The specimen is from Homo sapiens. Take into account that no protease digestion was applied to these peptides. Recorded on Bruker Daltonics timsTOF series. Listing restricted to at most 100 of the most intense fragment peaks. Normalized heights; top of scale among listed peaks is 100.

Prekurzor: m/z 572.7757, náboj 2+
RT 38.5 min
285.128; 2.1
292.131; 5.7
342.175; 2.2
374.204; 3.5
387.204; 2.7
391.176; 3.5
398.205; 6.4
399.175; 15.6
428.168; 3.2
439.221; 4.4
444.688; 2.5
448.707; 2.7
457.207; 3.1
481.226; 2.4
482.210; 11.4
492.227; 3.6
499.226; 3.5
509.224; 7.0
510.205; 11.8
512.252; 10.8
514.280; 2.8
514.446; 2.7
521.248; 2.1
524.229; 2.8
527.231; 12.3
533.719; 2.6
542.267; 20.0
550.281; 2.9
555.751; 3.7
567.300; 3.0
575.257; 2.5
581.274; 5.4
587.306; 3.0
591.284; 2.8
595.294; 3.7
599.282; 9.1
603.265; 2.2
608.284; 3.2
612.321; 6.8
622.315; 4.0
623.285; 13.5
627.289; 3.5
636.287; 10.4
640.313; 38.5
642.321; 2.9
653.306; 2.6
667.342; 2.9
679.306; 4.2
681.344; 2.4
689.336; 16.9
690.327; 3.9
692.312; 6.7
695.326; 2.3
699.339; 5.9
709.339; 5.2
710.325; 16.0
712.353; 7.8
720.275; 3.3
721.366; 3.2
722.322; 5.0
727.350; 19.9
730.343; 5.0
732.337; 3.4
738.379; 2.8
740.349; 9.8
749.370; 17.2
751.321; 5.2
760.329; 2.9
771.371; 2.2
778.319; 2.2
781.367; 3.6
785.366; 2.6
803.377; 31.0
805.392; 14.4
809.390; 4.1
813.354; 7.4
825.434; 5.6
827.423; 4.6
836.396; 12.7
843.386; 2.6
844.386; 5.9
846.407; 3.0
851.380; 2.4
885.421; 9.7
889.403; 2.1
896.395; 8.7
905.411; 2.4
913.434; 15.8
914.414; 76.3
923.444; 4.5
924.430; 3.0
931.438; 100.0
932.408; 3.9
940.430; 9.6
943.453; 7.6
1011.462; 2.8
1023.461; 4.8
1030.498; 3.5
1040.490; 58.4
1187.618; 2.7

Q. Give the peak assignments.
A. 292.131 -> y2, 542.267 -> y4, 689.336 -> y5, 803.377 -> y6, 931.438 -> y7, 1030.498 -> y8, 342.175 -> b3, 740.349 -> b6, 387.204 -> y3-H2O, 785.366 -> y6-H2O, 913.434 -> y7-H2O, 914.414 -> y7-NH3, 457.207 -> y7-H2O^2+, 722.322 -> b6-H2O, 836.396 -> b7-NH3, 923.444 -> b8-NH3, 712.353 -> a6, 399.175 -> int NFH, 512.252 -> int NFHI, 527.231 -> int QNFH

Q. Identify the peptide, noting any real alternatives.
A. NVQNFHISW (0.99)

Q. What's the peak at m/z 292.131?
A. m/z 292.131 is y2: the last 2 residues (SW), charge 1+.

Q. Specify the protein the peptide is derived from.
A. Alpha-actinin-4 (ACTN4, O43707), residues 184 to 192.

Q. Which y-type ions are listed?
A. y2, y4, y5, y6, y7 and y8.

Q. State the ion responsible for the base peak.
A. m/z 931.438 is y7: the last 7 residues (QNFHISW), charge 1+.